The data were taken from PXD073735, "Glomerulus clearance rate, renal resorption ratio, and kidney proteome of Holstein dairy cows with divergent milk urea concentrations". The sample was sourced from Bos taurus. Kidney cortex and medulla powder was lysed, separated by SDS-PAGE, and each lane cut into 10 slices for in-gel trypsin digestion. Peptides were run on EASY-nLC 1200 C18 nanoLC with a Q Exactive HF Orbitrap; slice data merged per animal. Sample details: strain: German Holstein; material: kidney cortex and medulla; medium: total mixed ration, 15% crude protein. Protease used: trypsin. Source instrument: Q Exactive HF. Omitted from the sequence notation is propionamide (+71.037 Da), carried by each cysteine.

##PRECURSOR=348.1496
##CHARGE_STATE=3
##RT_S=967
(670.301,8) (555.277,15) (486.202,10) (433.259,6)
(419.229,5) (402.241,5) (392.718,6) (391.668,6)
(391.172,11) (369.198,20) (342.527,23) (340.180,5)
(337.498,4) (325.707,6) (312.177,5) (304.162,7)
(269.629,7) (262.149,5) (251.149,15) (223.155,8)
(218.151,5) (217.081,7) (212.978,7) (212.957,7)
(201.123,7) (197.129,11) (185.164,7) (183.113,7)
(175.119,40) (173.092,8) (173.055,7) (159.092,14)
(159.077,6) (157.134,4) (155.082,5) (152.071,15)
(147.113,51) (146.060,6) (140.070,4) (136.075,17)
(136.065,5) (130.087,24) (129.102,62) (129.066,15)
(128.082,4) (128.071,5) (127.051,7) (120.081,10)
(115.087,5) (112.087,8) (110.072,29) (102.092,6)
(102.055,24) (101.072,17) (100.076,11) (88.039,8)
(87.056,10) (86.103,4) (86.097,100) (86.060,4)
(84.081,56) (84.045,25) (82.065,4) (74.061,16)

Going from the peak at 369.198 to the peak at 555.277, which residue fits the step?
It works out to 186.079, which fits tryptophan (W) (residue mass 186.079).

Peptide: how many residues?
9 residues long.

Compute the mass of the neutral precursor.
1041.427 Da, obtained as 3 × (m/z − 1.00728).

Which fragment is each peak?
175.119 is y1 +R, 312.177 is y2 +H, 369.198 is y3 +G, 555.277 is y4 +W, 670.301 is y5 +D, 486.202 is y8 2+ +GDE, 129.066 is b2 +AG, 269.629 is y4-NH3 2+, 391.172 is y6-H2O 2+, 391.668 is y6-NH3 2+, 101.072 is a2, 84.045 is Imm-E-H2O, 88.039 is Imm-D, 102.055 is Imm-E, 110.072 is Imm-H, 112.087 is Imm-R-NH3, 159.092 is Imm-W

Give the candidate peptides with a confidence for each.
1. AGDEDWGHR (confidence 0.99)

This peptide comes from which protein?
Coiled-coil domain-containing protein 22 (CCDC22, Q1RMI8), residues 223 to 231.

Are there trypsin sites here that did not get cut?
The peptide contains none.

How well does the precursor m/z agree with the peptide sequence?
Compared with the calculated m/z (348.1494), the error amounts to +0.5 ppm.

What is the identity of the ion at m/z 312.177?
It is y2 at m/z 312.177: the last 2 residues (HR), charge 1+.